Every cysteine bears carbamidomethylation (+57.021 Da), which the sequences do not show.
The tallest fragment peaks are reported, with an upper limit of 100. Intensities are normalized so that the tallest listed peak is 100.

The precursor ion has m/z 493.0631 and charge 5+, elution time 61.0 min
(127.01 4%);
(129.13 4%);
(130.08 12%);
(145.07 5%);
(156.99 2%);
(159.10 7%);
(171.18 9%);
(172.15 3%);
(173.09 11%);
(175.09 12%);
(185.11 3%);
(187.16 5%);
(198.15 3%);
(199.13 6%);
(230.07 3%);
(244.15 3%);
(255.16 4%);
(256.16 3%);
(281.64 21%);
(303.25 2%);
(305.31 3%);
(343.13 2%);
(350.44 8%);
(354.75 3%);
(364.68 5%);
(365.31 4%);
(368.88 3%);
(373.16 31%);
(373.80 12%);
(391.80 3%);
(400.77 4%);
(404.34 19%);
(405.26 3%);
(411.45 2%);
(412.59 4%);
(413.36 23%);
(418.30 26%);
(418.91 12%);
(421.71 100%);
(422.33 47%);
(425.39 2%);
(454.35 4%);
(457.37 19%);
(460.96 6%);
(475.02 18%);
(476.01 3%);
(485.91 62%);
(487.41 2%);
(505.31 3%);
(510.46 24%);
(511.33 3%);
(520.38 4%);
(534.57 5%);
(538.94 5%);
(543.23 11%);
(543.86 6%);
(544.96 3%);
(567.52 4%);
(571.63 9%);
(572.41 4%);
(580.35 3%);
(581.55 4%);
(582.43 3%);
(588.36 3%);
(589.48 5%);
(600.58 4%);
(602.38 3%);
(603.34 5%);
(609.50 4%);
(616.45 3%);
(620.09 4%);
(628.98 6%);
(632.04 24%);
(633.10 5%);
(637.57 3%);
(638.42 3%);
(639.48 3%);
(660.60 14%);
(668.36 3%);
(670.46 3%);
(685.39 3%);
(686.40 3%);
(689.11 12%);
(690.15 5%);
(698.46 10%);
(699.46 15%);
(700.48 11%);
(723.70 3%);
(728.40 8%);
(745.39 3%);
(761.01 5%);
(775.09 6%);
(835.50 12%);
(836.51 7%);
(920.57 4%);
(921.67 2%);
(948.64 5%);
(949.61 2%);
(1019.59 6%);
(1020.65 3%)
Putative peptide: VVVRPFHIAWGGGN[Deamidated]GAPPSRTER (prob. 0.98)
Mods: deamidation on N14; Elemental formula: C110H169N35O30; Monoisotopic mass: 2460.2775 Da; Precursor error: +0.7 ppm; Share of listed intensity explained: 49%; Bond coverage: 13 of 22; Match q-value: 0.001; Observed mass: 2460.279 Da
Annotated peaks:
  175.09 y1
  745.39 y6
  373.16 y6²⁺
  457.37 y8²⁺
  485.91 y9²⁺
  571.63 y11²⁺
  199.13 b2
  454.35 b4
  698.46 b6
  835.50 b7
  418.30 b7²⁺
  948.64 b8
  475.02 b8²⁺
  1019.59 b9
  510.46 b9²⁺
  632.04 b11²⁺
  660.60 b12²⁺
  689.11 b13²⁺
  171.18 a2
  421.71 b11³⁺ or y7²⁺
  159.10 Imm-W
  836.51 b7 M+1
  949.61 b8 M+1
  1020.65 b9 M+1

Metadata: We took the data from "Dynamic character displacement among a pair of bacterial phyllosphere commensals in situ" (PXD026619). Species in the dataset: Rhizobium sp. Leaf68 and Sphingomonas sp. Leaf257. The protease here was trypsin. The fragmentation method was HCD, and the measurements were made on Orbitrap Fusion. Fragment tolerance: 0.5 m/z.